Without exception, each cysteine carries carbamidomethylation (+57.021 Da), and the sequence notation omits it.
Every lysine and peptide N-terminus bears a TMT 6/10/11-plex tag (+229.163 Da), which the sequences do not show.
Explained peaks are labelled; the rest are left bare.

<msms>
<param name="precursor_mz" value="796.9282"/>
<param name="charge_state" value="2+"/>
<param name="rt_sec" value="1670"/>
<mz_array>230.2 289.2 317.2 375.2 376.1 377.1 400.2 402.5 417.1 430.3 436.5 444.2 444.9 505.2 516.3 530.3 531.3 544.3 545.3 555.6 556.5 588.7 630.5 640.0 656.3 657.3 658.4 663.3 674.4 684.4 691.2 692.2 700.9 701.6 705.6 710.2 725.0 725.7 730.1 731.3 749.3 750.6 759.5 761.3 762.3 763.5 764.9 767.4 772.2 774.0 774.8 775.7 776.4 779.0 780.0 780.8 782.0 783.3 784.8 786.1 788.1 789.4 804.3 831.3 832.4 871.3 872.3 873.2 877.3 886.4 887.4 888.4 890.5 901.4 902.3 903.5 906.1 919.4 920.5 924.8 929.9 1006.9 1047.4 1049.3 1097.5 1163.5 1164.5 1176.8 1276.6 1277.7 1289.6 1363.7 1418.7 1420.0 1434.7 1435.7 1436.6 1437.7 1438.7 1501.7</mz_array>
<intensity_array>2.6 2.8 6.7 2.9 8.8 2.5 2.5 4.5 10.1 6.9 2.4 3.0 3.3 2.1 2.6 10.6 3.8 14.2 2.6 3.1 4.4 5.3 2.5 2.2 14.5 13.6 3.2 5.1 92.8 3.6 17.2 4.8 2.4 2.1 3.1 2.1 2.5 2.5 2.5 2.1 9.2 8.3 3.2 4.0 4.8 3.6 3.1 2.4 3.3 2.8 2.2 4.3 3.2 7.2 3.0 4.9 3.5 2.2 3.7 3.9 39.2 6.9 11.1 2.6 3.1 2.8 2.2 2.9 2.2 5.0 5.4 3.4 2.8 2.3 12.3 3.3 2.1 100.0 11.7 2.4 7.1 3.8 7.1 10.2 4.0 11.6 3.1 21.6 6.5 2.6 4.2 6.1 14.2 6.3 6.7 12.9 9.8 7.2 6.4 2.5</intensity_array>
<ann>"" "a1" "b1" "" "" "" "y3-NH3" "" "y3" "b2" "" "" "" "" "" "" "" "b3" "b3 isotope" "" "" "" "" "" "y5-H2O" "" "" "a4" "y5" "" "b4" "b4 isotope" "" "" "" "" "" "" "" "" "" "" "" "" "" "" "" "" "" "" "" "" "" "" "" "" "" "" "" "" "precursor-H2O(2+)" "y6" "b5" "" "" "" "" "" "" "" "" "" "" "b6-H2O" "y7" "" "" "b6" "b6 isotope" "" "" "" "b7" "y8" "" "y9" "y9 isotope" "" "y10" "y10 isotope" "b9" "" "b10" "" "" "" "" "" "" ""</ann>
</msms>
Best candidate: SLNFLDQELER
Estimated confidence: 0.99
Close rivals: -
Error: +0.6 ppm; Bond coverage: 10 of 10; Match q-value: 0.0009; Protein match: Adenylate cyclase type 9 (ADCY9, O60503); Position in protein: 751-761; Taxon: Homo sapiens; Peptide ends: one end was not made by the enzyme

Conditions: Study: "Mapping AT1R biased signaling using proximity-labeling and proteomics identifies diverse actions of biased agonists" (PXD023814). Sample: Homo sapiens. The protease here was trypsin. The method of fragmentation was CID. Low-resolution MS/MS; allow 0.5 m/z on fragment masses.